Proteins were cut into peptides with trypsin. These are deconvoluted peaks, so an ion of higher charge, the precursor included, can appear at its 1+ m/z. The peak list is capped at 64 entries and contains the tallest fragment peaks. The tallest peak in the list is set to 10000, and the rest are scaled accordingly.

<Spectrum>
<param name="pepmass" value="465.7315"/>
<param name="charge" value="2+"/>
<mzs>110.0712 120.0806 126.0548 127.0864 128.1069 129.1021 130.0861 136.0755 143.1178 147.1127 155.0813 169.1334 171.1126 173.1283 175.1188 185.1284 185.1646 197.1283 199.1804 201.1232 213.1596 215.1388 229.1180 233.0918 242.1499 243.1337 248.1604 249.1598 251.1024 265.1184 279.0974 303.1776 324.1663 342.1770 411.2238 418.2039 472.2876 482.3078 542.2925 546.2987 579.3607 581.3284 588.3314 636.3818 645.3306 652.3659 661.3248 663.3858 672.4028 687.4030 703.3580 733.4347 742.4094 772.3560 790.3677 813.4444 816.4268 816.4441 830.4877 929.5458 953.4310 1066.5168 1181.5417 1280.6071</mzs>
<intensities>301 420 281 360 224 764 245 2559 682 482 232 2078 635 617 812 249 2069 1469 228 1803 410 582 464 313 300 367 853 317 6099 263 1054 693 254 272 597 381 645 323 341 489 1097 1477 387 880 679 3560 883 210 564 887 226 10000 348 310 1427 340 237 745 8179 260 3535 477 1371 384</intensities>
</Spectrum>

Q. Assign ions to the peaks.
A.
129.1021  y1-H2O
130.0861  y1-NH3
136.0755  immonium Y
147.1127  y1
242.1499  int(AGL)
248.1604  y2
251.1024  a2
279.0974  b2
411.2238  y3
581.3284  y5
652.3659  y6

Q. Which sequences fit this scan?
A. DYAGLYTK
Estimated confidence: almost certain, 99%